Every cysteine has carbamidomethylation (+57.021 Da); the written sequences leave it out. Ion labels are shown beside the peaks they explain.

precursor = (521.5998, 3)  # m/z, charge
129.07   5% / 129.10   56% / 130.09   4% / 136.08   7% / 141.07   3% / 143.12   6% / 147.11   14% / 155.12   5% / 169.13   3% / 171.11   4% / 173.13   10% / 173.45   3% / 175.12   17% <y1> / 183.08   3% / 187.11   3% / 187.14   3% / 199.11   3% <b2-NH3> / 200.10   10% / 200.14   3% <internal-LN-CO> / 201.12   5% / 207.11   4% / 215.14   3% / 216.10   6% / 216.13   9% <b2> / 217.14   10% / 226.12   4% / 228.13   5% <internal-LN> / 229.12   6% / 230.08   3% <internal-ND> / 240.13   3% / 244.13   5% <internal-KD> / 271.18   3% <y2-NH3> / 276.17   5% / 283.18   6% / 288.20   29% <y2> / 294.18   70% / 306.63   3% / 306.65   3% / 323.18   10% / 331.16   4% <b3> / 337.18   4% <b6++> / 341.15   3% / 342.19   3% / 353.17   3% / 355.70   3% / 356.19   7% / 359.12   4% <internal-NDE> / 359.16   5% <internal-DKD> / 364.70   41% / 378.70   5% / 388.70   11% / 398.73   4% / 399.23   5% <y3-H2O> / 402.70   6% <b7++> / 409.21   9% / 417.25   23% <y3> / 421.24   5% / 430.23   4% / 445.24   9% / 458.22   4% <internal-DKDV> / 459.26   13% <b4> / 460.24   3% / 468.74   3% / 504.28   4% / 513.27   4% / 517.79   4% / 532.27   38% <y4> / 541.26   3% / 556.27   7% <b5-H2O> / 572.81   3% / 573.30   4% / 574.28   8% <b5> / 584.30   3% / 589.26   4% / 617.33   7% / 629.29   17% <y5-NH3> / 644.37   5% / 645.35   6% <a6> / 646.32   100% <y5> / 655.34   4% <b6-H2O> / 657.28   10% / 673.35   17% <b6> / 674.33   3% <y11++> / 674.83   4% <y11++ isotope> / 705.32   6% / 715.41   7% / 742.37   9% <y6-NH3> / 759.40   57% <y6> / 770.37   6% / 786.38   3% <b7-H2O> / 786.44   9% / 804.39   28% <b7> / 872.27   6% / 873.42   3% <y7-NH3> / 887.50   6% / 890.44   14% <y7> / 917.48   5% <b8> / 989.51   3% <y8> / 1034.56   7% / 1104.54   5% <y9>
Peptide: SKDKDVMLNDEIR (prob. 99%)
Elemental formula: C64H111N19O24S
Backbone bonds with an ion: 11 of 12
Taxon: Sulfurospirillum multivorans
Stretches of unproven order: S1-K2
Probably mixed in: AGSIAQFTAAGKPSQK, charge 3, m/z 521.28; its peaks: 129.07 b2 | 147.11 y1 | 216.10 b3 | 644.37 y6 | 715.41 y7 | 786.44 y8 | 887.50 y9 | 1034.56 y10

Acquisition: The study's record names Sulfurospirillum multivorans and Sulfurospirillum cavolei NBRC 109482. Proteomics of Sulfurospirillum multivorans and Sulfurospirillum cavolei to study fermentative hydrogen production. Cells were grown on pyruvate alone (fermentation) or pyruvate with fumarate as electron acceptor (respiration), and their proteomes were compared to identify the hydrogenase and enzymes involved in fermentation. Sample conditions: material: cells; extract: crude extract, short SDS gel cleanup. The digesting enzyme was trypsin. For these measurements the instrument was Orbitrap Fusion and fragmentation was done by HCD.